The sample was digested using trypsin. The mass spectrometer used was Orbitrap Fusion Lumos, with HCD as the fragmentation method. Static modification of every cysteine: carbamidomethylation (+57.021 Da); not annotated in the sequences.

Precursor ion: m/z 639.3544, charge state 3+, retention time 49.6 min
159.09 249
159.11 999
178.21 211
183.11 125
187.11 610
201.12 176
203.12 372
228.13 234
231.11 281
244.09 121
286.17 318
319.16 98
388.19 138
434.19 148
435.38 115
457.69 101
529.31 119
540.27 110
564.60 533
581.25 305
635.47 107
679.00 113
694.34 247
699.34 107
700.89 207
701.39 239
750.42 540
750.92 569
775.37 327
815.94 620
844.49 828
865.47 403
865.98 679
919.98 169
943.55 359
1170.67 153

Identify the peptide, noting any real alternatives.
SVVMVTENLVTTIERPK
Estimated probability: 99%

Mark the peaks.
- 159.11: a2
- 183.11: internal VT-H2O
- 187.11: b2
- 201.12: internal VT
- 203.12: internal VM-CO
- 231.11: internal VM
- 244.09: internal EN
- 286.17: b3
- 529.31: y4
- 700.89: y12 2+
- 701.39: y12 2+ isotope
- 750.42: y13 2+
- 750.92: y13 2+ isotope
- 815.94: y14 2+
- 844.49: y7
- 865.47: y15 2+
- 865.98: y15 2+ isotope
- 943.55: y8
- 1170.67: y10
Looks chimeric with: INIKPQVDQWIFDDGK, charge 3, m/z 639.34; its peaks: b2 228.13, y3 319.16, y4 434.19, y5 581.25, y6 694.34